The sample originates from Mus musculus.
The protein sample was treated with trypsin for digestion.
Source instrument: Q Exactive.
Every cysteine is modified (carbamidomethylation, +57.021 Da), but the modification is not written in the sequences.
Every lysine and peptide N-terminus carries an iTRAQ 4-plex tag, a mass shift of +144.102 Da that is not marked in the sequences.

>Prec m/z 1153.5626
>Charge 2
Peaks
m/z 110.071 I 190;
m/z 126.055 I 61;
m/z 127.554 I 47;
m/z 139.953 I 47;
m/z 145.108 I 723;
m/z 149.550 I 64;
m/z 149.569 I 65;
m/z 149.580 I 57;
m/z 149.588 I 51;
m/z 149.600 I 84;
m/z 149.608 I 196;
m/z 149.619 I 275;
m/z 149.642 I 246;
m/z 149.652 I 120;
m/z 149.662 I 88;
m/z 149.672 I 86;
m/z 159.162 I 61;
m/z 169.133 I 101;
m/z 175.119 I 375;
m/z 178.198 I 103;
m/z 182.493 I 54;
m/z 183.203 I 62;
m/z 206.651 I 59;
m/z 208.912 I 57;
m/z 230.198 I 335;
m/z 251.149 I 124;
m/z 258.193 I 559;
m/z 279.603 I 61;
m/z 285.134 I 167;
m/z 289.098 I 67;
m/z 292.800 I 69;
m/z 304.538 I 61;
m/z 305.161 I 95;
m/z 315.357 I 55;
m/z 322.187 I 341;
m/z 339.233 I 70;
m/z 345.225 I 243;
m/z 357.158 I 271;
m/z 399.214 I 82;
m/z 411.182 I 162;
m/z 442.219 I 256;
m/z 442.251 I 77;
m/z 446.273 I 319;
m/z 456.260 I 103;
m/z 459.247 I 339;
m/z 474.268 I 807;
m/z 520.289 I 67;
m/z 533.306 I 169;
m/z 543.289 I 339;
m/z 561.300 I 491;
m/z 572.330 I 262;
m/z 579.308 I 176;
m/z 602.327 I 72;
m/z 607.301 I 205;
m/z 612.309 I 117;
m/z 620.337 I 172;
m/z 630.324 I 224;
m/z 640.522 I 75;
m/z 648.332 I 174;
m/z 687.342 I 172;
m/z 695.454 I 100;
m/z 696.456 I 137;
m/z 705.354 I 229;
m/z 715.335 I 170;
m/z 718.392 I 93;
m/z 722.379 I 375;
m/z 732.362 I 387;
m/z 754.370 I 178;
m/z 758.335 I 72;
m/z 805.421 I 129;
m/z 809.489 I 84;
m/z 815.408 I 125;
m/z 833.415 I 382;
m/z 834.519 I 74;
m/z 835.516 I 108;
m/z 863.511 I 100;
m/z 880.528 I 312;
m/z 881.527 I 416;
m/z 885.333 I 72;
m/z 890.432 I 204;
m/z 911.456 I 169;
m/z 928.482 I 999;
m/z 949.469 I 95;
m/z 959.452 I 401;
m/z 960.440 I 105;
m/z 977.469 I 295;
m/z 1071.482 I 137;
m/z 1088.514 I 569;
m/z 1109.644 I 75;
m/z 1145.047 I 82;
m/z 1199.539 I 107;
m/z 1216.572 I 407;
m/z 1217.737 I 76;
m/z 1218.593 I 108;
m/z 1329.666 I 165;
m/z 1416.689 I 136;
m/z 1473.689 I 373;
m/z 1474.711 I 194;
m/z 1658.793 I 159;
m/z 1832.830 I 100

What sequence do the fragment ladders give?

A neutral mass of 2305.111 Da follows from the precursor at m/z 1153.5626 with charge 2+.

We read the y series from the C-terminus, starting from water plus a proton (19.018):
y1 175.119: +156.101 = R
y2 322.187: +147.068 = F
y3 459.247: +137.060 = H
y4 572.330: +113.083 = L/I
y5 732.362: +160.032 = C(+57.02)
y7 928.482: +196.120 = maybe P + V; order not shown
y8 1088.514: +160.032 = C(+57.02)
y9 1216.572: +128.058 = Q
y10 1329.666: +113.094 = L/I
y11 1416.689: +87.023 = S
y? 1658.793: +242.104 = maybe N + Q; order not shown
Delta mass, final y ion to intact peptide (MH+): 647.32 = residues not identified by this step

The b ladder begins at 1.007 (a proton) and is read from the N-terminus:
b1 258.193: +257.186 = L/I with the terminal +144.10
b2 345.225: +87.032 = S
b3 474.268: +129.043 = E
b4 561.300: +87.032 = S
b5 648.332: +87.032 = S
b6 705.354: +57.022 = G
b7 833.415: +128.061 = Q
b8 890.432: +57.017 = G
b9 977.469: +87.037 = S

Reading, N- to C-terminus: LSESSGQGSLQC<196.120>CLHFR (unresolved stretches are given as masses). L = Leu or Ile.

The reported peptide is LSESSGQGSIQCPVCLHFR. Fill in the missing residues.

The gap of 196.120 is PV, calculated 196.121.
Whole peptide: calculated 2305.107 Da, measured 2305.111.

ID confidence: near certain, 99%
Fragment assignments:
110.071 Imm-H
145.108 whole tag
175.119 y1
230.198 a1
251.149 internal-LH
258.193 b1
285.134 internal-HF
289.098 internal-QC
305.161 y2-NH3
322.187 y2
345.225 b2
357.158 internal-CPV
411.182 internal-CLH
442.219 y3-NH3
446.273 a3
456.260 b3-H2O
459.247 y3
474.268 b3
533.306 a4
543.289 b4-H2O
561.300 b4
572.330 y4
607.301 internal-PVCLH
620.337 a5
630.324 b5-H2O
648.332 b5
687.342 b6-H2O
705.354 b6
715.335 y5-NH3
732.362 y5
754.370 internal-PVCLHF
805.421 a7
815.408 b7-H2O
833.415 b7
890.432 b8
911.456 y7-NH3
928.482 y7
949.469 a9
959.452 b9-H2O
960.440 b9-NH3
977.469 b9
1071.482 y8-NH3
1088.514 y8
1145.047 parent-NH3++
1199.539 y9-NH3
1216.572 y9
1329.666 y10
1416.689 y11
1658.793 y14